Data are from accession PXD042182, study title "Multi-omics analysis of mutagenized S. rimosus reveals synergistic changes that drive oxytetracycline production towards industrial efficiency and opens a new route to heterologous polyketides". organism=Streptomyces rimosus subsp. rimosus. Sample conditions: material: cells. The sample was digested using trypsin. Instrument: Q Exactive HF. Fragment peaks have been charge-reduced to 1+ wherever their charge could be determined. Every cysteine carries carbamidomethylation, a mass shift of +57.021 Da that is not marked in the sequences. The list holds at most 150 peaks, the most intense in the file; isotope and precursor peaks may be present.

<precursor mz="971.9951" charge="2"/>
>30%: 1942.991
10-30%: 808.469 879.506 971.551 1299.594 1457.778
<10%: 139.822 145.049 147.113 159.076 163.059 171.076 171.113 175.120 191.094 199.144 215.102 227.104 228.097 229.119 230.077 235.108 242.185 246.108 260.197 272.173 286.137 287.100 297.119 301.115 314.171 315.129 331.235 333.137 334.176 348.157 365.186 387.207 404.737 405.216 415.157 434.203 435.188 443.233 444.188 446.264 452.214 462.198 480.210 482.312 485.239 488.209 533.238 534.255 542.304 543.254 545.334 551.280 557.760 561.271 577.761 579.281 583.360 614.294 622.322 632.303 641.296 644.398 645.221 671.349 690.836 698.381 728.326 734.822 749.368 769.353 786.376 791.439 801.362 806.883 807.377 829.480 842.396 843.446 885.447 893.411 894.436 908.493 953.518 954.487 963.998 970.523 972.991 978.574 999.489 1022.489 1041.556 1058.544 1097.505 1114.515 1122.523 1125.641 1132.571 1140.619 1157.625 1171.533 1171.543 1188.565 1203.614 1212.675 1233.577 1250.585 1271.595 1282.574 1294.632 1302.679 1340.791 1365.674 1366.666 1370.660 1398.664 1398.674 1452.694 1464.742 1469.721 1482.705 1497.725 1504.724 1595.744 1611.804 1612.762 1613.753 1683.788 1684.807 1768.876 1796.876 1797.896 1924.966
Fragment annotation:
* 147.113 = y1
* 260.197 = y2
* 331.235 = y3
* 446.264 = y4
* 545.334 = y5
* 644.398 = y6
* 829.480 = y8
* 1058.544 = y10
* 1157.625 = y11
* 443.233 = b5
* 542.304 = b6
* 671.349 = b7
* 786.376 = b8
* 885.447 = b9
* 999.489 = b10
* 1114.515 = b11
* 557.760 = b11^2
* 1171.533 = b12
* 1299.594 = b13
* 1398.664 = b14
* 1497.725 = b15
* 749.368 = b15^2
* 1612.762 = b16
* 806.883 = b16^2
* 1683.788 = b17
* 842.396 = b17^2
* 1796.876 = b18
* 242.185 = y2-H2O
* 1611.804 = y16-NH3
* 1768.876 = y18-H2O
* 769.353 = b8-NH3
* 577.761 = b12-NH3^2
* 1282.574 = b13-NH3
* 641.296 = b13-H2O^2
* 690.836 = b14-H2O^2
* 1595.744 = b16-NH3
* 1271.595 = a13
* 1370.660 = a14
* 1942.991 = prec
* 287.100 = internal NDG
* 301.115 = internal DGQ
* 314.171 = internal VVD
* 415.157 = internal NDGQ
* 1613.753 = b16 13C
Peptide matches:
#1 RTGGAVEDVNDGQVVDAIK	99%
Protein match: Threonine synthase (thrC3, A0ABY3Z0Q9) | Species: Streptomyces rimosus | Precursor neutral mass: 1941.976 Da | Order taken from the database: R1-A5